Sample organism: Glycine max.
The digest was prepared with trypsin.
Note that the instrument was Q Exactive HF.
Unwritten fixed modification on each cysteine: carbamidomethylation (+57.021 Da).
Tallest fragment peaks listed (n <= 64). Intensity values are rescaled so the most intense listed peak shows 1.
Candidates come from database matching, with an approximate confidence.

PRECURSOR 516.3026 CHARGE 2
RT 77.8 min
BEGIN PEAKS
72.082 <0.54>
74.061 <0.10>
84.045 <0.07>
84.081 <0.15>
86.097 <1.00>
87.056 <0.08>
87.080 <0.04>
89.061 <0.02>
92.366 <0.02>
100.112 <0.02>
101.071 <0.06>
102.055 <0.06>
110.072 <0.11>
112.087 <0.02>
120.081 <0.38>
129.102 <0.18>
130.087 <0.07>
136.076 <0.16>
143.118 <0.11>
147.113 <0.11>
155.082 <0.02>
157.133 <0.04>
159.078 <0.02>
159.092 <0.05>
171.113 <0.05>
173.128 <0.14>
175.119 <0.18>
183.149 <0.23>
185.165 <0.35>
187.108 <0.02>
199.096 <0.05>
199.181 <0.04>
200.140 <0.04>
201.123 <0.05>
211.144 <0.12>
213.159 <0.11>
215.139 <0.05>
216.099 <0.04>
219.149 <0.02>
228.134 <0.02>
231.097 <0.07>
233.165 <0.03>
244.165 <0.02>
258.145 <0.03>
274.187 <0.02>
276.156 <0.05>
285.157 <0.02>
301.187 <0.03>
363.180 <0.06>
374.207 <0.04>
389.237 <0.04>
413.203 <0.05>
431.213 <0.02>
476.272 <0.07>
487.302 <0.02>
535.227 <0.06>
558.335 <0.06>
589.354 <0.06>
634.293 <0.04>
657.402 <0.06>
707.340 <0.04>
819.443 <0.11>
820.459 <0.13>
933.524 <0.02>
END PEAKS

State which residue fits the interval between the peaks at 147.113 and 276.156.
Spacing 129.043 -> glutamate (E), residue mass 129.043.

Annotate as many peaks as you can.
147.113 is y1, 276.156 is y2, 389.237 is y3, 476.272 is y4, 589.354 is y5, 819.443 is y7, 213.159 is b2, 129.102 is y1-H2O, 130.087 is y1-NH3, 258.145 is y2-H2O, 185.165 is a2, 173.128 is internal IS-CO, 201.123 is internal IS, 215.139 is internal LT, 231.097 is internal TE, 431.213 is internal TEIS, 72.082 is imm V, 74.061 is imm T, 84.045 is imm E-H2O, 84.081 is imm K-NH3, 86.097 is imm L/I, 102.055 is imm E

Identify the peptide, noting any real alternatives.
VLTEISLEK
Match confidence: 99%

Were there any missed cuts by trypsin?
Missed cleavages: none.

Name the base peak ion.
m/z 86.097 is due to imm L/I, that is, the immonium ion of leucine or isoleucine.